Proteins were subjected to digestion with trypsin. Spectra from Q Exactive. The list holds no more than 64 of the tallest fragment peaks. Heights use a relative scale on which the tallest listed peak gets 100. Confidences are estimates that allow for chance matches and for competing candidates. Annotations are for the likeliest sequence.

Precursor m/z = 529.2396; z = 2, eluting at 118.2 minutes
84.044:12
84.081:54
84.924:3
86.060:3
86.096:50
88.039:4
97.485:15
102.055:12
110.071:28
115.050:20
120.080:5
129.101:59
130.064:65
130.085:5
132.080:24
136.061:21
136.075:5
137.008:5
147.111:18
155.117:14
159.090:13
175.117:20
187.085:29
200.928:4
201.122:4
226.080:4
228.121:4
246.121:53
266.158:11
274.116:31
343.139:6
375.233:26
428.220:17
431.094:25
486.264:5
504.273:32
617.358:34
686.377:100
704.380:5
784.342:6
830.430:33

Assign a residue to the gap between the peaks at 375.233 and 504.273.
Observed difference: 129.040. Matching residue: glutamate (E). Residue mass: 129.043.

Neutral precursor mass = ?
Result 1056.465 Da; calc: (m/z − 1.00728) × 2.

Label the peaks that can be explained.
175.12 = y1 +R, 375.23 = y3 +SL, 504.27 = y4 +E, 617.36 = y5 +L, 274.12 = b2 +SW, 486.26 = y4-H2O, 686.38 = y6-H3PO4, 343.14 = b3-H3PO4, 246.12 = a2, 201.12 = int SL, 84.04 = imm. E-H2O, 86.10 = imm. L/I, 102.06 = imm. E, 159.09 = imm. W

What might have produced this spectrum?
SWS[+79.9663]LESLR
Posterior probability: 99%

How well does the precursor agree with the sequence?
Referenced to the computed m/z of 529.2393, the error is +0.5 ppm.